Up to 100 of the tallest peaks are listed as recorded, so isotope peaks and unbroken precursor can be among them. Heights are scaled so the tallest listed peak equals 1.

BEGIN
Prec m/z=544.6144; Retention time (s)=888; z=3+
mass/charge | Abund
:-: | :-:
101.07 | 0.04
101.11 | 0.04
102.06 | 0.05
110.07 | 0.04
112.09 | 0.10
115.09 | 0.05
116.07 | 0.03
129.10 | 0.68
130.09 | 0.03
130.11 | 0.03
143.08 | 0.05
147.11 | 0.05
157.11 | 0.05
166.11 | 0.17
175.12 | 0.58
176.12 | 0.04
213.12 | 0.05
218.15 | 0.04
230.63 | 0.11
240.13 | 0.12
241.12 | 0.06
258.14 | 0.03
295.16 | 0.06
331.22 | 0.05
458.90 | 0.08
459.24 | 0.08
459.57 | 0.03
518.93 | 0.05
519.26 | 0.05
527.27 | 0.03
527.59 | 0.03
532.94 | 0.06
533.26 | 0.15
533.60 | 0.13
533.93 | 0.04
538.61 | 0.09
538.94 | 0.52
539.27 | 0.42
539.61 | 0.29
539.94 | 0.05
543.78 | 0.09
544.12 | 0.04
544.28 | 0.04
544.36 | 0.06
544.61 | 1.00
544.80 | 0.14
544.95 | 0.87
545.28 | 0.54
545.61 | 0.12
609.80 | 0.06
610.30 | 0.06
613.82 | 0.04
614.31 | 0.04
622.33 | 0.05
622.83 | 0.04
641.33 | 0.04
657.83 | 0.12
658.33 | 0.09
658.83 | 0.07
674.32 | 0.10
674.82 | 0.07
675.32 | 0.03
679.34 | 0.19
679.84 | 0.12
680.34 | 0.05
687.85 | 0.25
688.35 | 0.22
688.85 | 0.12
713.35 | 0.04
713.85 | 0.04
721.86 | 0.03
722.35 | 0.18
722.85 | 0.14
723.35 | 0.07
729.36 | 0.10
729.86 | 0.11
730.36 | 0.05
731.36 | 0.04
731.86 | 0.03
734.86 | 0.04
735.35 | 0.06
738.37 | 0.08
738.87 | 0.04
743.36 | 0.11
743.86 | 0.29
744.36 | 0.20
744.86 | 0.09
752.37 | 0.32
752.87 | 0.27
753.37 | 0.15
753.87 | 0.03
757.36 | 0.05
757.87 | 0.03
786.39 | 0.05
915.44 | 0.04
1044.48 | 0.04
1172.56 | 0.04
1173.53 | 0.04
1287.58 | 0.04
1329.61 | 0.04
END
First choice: KEMQLRQEEERR 99%
Mods: none | Calculated monoisotopic mass: 1630.8209 Da | From protein: Splicing factor, proline- and glutamine-rich (SFPQ, P23246) | Position in protein: 561-572 | Protein's organism: Homo sapiens | Measured neutral mass: 1630.821 Da
Peak assignments: 101.07 (immonium Q), 101.11 (a1), 102.06 (immonium E), 112.09 (immonium R-NH3), 157.11 (y1-H2O), 166.11 (y2(2+)), 175.12 (y1), 176.12 (y1 iso1), 230.63 (y3(2+)), 240.13 (b2-H2O), 241.12 (b2-NH3), 258.14 (b2), 295.16 (y4(2+)), 331.22 (y2), 458.90 (y10(3+)), 459.24 (y10(3+) iso1), 459.57 (y10(3+) iso2), 538.61 (parent-H2O(3+)), 538.94 (parent-NH3(3+)), 539.27 (parent-NH3(3+) iso1), 539.61 (parent-NH3(3+) iso2), 539.94 (parent-NH3(3+) iso3), 544.61 (parent(3+)), 544.95 (parent(3+) iso1), 545.28 (parent(3+) iso2), 545.61 (parent(3+) iso3), 613.82 (y9-NH3(2+)), 614.31 (y9-NH3(2+) iso1), 622.33 (y9(2+)), 622.83 (y9(2+) iso1), 679.34 (y10-NH3(2+)), 679.84 (y10-NH3(2+) iso1), 680.34 (y10-NH3(2+) iso2), 687.85 (y10(2+)), 688.35 (y10(2+) iso1), 688.85 (y10(2+) iso2), 729.36 (b11(2+)), 729.86 (b11(2+) iso1), 730.36 (b11(2+) iso2), 743.36 (y11-H2O(2+)), 743.86 (y11-NH3(2+)), 744.36 (y11-NH3(2+) iso1), 744.86 (y11-NH3(2+) iso2), 752.37 (y11(2+)), 752.87 (y11(2+) iso1), 753.37 (y11(2+) iso2), 753.87 (y11(2+) iso3), 1172.56 (b9)

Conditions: Sample organism: Homo sapiens. Experimental condition: treatment: untreated. Proteins were proteolysed with trypsin. The mass spectrometer used was Orbitrap Exploris 240, with HCD as the fragmentation method.